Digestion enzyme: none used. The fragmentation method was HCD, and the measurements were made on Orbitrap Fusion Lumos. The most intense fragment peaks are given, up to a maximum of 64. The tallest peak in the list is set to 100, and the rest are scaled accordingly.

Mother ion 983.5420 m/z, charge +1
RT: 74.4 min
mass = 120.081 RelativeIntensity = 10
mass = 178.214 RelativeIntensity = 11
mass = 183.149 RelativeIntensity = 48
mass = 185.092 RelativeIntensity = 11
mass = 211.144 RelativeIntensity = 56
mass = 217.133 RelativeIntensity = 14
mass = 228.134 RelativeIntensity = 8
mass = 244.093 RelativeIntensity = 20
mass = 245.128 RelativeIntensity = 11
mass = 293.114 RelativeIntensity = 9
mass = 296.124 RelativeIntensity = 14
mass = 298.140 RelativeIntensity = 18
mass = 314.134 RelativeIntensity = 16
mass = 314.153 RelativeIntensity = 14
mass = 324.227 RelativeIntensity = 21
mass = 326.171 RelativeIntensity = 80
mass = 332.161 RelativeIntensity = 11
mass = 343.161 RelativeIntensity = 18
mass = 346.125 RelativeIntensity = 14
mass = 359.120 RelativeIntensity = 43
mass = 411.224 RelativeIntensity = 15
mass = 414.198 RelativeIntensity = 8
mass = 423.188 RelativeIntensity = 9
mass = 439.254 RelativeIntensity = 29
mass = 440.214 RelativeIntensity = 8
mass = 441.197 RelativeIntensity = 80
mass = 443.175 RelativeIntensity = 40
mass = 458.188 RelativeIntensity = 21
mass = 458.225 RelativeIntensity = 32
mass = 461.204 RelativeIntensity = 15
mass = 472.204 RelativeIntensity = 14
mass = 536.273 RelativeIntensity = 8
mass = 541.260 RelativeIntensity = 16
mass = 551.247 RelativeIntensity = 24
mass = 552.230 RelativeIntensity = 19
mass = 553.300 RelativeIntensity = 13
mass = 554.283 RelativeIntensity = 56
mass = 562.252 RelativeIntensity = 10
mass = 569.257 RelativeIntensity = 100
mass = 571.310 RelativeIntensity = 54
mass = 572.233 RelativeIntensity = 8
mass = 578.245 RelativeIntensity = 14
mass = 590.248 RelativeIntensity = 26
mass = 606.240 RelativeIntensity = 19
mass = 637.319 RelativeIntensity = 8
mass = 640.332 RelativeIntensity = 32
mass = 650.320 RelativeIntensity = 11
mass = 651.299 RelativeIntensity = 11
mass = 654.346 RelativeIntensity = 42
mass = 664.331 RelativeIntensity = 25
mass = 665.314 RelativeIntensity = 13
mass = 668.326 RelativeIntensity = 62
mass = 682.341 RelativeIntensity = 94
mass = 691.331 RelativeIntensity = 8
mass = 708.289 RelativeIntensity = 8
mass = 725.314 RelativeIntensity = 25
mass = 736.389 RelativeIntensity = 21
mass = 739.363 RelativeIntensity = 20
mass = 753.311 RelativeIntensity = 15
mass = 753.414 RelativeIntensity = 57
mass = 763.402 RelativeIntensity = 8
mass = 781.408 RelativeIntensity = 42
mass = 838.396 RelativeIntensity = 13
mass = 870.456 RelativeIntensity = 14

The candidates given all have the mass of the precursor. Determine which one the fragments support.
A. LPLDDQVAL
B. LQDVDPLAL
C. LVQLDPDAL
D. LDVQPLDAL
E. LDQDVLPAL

LPLDDQVAL, option A. Count the b and y ions that match: 7 for A, 3 for B, 2 for C, 3 for D and 3 for E.

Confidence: highly likely
Also possible: PLDDQVALL [less likely]
Peak annotations for the first candidate: y8 = 870.456, b2 = 211.144, b3 = 324.227, b4 = 439.254, b5 = 554.283, b6 = 682.341, b7 = 781.408, b5-H2O = 536.273, b6-H2O = 664.331, b6-NH3 = 665.314, b7-H2O = 763.402, a2 = 183.149, a6 = 654.346, a7 = 753.414, PLD internal = 326.171, DQV internal = 343.161, DDQ internal = 359.120, DQVA internal = 414.198, PLDD internal = 441.197, DDQV internal = 458.188, LDDQ internal = 472.204, PLDDQ internal = 569.257, PLDDQV internal = 668.326